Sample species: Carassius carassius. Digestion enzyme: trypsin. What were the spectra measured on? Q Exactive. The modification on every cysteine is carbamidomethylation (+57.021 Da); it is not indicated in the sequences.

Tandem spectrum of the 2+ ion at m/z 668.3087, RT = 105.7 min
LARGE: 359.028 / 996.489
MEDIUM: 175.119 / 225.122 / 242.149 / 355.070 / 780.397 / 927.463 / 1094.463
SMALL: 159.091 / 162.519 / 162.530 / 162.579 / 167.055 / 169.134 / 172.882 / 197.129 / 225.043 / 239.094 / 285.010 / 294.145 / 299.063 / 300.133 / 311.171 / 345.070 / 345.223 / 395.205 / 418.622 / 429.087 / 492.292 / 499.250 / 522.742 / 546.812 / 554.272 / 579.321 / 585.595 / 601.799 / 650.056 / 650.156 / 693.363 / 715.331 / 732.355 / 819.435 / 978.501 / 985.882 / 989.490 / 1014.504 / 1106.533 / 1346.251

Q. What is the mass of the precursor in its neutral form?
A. Evaluating 2 × (m/z − 1.00728) gives 1334.603 Da.

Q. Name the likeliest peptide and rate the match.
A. {"LQS(ph)FSNSFGIR": "99%"}

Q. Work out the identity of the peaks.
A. 175.12 y1 | 345.22 y3 | 492.29 y4 | 579.32 y5 | 693.36 y6 | 780.40 y7 | 927.46 y8 | 1094.46 y9 | 242.15 b2 | 996.49 y9-H3PO4 | 225.12 b2-NH3 | 311.17 b3-H3PO4

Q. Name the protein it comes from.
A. Tumor protein D52-like (LOC113120185, A0A6P6RKG2, Carassius auratus), residues 143 to 153.

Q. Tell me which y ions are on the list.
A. y1, y3, y4, y5, y6, y7, y8 and y9.

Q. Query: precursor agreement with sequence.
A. Theory gives m/z 668.3083; the error is then +0.6 ppm.

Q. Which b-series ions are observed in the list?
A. b2.